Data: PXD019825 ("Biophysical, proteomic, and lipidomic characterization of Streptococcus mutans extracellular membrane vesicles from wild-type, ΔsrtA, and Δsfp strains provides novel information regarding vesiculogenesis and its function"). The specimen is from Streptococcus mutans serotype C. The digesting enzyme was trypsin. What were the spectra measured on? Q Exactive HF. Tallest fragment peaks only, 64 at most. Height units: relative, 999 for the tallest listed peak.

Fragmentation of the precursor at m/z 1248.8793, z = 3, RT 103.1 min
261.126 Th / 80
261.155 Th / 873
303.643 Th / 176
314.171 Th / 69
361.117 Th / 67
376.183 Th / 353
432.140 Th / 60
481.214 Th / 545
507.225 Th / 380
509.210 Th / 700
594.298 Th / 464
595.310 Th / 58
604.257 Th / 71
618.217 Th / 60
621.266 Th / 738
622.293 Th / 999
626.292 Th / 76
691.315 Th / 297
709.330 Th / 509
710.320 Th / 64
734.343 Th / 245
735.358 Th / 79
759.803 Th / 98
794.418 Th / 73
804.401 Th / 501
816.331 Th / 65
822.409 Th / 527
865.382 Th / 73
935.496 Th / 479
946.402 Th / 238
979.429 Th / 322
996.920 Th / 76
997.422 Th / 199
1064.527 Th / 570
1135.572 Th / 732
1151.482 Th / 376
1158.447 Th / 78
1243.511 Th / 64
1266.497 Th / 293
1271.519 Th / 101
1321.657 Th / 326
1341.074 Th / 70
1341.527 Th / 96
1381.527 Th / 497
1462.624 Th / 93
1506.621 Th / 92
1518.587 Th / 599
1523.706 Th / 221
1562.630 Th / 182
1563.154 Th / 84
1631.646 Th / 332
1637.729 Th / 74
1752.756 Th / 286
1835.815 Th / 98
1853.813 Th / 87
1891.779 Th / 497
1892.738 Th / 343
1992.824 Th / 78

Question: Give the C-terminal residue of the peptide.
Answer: Lysine (K)

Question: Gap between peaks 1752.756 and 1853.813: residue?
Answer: The separation is 101.057, consistent with threonine (T) at residue mass 101.048.

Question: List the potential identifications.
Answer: AANDHLSILEAWSDNDTPYLHDDGDNMINMDNK
Match confidence: 99%

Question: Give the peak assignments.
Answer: 261.155 = y2 | 376.183 = y3 | 507.225 = y4 | 621.266 = y5 | 734.343 = y6 | 865.382 = y7 | 979.429 = y8 | 1151.482 = y10 | 1266.497 = y11 | 1381.527 = y12 | 1518.587 = y13 | 759.803 = y13 2+ | 816.331 = y14 2+ | 1891.779 = y16 | 946.402 = y16 2+ | 1992.824 = y17 | 996.920 = y17 2+ | 509.210 = b5 | 622.293 = b6 | 709.330 = b7 | 822.409 = b8 | 935.496 = b9 | 1064.527 = b10 | 1135.572 = b11 | 1321.657 = b12 | 1523.706 = b14 | 1637.729 = b15 | 1752.756 = b16 | 1853.813 = b17 | 481.214 = y8-H2O 2+ | 691.315 = b7-H2O | 804.401 = b8-H2O | 1835.815 = b17-H2O | 594.298 = a6 | 314.171 = internal-LEA | 361.117 = internal-DNM | 626.292 = internal-PYLHD